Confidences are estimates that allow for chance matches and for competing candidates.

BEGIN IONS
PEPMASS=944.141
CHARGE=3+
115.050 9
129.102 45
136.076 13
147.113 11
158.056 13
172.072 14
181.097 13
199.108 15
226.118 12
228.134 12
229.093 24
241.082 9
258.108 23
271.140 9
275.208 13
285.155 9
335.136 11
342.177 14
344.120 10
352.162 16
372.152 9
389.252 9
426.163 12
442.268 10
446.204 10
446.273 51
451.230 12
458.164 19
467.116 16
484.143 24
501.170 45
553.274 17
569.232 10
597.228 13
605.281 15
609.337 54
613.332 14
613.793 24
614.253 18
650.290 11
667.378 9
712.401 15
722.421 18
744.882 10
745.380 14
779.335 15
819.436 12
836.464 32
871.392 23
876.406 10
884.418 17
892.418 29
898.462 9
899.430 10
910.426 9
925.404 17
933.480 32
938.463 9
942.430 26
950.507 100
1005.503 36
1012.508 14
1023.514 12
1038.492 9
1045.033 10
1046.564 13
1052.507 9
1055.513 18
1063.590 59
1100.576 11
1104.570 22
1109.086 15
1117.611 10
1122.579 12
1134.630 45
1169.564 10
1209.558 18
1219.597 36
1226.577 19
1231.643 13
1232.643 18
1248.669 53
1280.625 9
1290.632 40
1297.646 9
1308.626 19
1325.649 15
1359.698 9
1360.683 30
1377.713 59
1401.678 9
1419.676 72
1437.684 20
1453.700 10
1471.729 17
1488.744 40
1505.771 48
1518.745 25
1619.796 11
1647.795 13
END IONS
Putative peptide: [Acetyl]-NN[Deamidated]NDIKEALNGVQENAINNLYGNKK, tentative; [Acetyl]-NNN[Deamidated]DIKEALNGVQENAINNLYGNKK, tentative; [Acetyl]-N[Deamidated]NNDIKEALNGVQENAINNLYGNKK, doubtful
Localization is not certain.
Neutral mass: 2829.401 Da
Fragment ions (top candidate): y1-H2O (129.102), imm(Y) (136.076), y1 (147.113), NG internal (172.072), LN internal (228.134), NN internal (229.093), QE internal (258.108), NGV internal (271.140), y2 (275.208), LNG internal (285.155), YGN internal (335.136), INN internal (342.177), QEN internal (372.152), y3 (389.252), IKEA internal (442.268), y4 (446.273), b5-NH3 (597.228), b11-NH3++ (605.281), y5 (609.337), b11++ (613.793), b5 (614.253), y6 (722.421), y13-NH3++ (744.882), y13-NH3++ isotope (745.380), y7-NH3 (819.436), y7 (836.464), b7 (871.392), b16++ (884.418), b8-NH3 (925.404), y8-NH3 (933.480), prec-NH3+++ (938.463), b8 (942.430), y8 (950.507), b9-NH3 (1038.492), y19++ (1045.033), y9-NH3 (1046.564), b9 (1055.513), y9 (1063.590), y20-NH3++ (1100.576), y20++ (1109.086), y10-NH3 (1117.611), y10 (1134.630), b10 (1169.564), b11-NH3 (1209.558), b11 (1226.577), y11-NH3 (1231.643), y11-NH3 isotope (1232.643), y11 (1248.669), a12 (1297.646), b12-NH3 (1308.626), b12 (1325.649), y12-H2O (1359.698), y12-NH3 (1360.683), y12 (1377.713), b13 (1453.700), y13-NH3 (1488.744), y13 (1505.771)

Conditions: The sample was sourced from Borreliella burgdorferi. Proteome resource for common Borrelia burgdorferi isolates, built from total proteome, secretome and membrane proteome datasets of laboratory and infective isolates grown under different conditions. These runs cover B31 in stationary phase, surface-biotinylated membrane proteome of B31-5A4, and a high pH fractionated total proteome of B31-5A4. Conditions of this sample: run type: fraction series; strain: B31-5A4; extract: total proteome, high pH reversed-phase fractionation; fraction: fraction 8.